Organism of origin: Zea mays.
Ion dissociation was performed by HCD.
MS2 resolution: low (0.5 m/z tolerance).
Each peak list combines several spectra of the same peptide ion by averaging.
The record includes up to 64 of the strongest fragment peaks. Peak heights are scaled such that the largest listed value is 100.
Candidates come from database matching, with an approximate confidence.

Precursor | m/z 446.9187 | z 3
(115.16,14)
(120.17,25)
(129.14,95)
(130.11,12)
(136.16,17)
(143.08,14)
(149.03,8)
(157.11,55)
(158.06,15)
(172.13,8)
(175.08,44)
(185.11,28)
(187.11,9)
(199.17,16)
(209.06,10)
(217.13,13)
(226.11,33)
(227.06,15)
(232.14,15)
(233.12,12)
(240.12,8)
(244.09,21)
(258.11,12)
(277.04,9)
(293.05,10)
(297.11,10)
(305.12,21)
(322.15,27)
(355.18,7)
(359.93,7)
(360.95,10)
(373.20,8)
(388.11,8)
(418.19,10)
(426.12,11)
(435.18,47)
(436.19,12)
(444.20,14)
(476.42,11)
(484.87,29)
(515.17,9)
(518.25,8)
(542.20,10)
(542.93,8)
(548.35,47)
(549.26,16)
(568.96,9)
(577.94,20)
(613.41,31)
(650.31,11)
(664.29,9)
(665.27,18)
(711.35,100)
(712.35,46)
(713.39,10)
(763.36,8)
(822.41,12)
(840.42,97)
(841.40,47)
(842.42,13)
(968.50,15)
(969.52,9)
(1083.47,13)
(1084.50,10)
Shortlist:
1) LAADKEYLLFR (99%)
Modified residues: none | Cleavages seen: 10 of 10 | Order taken from the database: none
Assignments:
  120.17 Imm-F
  136.16 Imm-Y
  157.11 a2 or y1-H2O
  175.08 y1
  185.11 b2
  305.12 y2-NH3
  322.15 y2
  418.19 y3-NH3
  435.18 y3
  436.19 y3+i
  484.87 y7(2+)
  542.20 y8(2+)
  548.35 y4
  549.26 y4+i
  568.96 y9-H2O(2+)
  577.94 y9(2+)
  613.41 y10(2+)
  711.35 y5
  712.35 y5+i
  822.41 y6-H2O
  840.42 y6
  841.40 y6+i
  968.50 y7
  969.52 y7+i
  1083.47 y8
  1084.50 y8+i